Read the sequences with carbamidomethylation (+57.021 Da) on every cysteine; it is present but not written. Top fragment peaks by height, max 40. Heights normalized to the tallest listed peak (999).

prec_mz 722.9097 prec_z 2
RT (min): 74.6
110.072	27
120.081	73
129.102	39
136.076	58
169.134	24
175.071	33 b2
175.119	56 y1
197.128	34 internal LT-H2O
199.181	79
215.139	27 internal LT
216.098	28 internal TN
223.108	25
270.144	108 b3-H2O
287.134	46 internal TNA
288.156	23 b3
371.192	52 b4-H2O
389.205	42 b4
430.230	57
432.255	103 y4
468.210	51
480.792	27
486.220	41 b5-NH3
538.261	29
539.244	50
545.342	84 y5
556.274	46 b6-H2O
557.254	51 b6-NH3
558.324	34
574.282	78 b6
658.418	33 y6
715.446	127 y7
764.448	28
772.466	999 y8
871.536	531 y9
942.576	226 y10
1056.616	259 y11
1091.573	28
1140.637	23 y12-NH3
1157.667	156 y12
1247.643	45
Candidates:
1) SSLTNAVGGLLGSIR, very strong
Mods: none | Calculated mass: 1443.8045 Da | Mass error: +0.2 ppm | Intensity explained: 83% | Bonds covered: 11 of 14 | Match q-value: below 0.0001 | From protein: NUP133 protein (SMACR_06181, A0A8S8ZYP3) | Protein's organism: Sordaria macrospora | Neutral mass: 1443.805 Da | Order not fixed by the main ion series: G12-I14

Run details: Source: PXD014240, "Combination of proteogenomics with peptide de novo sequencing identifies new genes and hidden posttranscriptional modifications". Biological source: Sordaria macrospora. The sample: strain: R19027 (wild type); genotype: wild type; genome: PRJNA391581; material: mycelium; time: 7 days; medium: BMM liquid medium; method: trypsin digestion, pH 8. Proteins were digested with trypsin.